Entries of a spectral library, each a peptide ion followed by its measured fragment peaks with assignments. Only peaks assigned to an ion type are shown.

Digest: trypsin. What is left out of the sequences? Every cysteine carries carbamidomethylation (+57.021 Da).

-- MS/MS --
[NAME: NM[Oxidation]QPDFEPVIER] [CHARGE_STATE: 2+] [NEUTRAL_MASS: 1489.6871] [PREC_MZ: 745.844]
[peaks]
* m_z: 390.139 rel: 277 assignment: b3
* m_z: 417.242 rel: 54 assignment: y3
* m_z: 551.278 rel: 50 assignment: y9^2
* m_z: 606.805 rel: 93 assignment: y10-17^2
* m_z: 613.364 rel: 258 assignment: y5
* m_z: 615.308 rel: 84 assignment: y10^2
* m_z: 688.827 rel: 89 assignment: y11^2
* m_z: 713.846 rel: 29 assignment: parent-64^2
* m_z: 736.847 rel: 31 assignment: parent-18^2
* m_z: 742.401 rel: 120 assignment: y6
* m_z: 889.476 rel: 65 assignment: y7
* m_z: 1101.559 rel: 326 assignment: y9
* m_z: 1490.686 rel: 1000 assignment: parent
Match probability: 0.99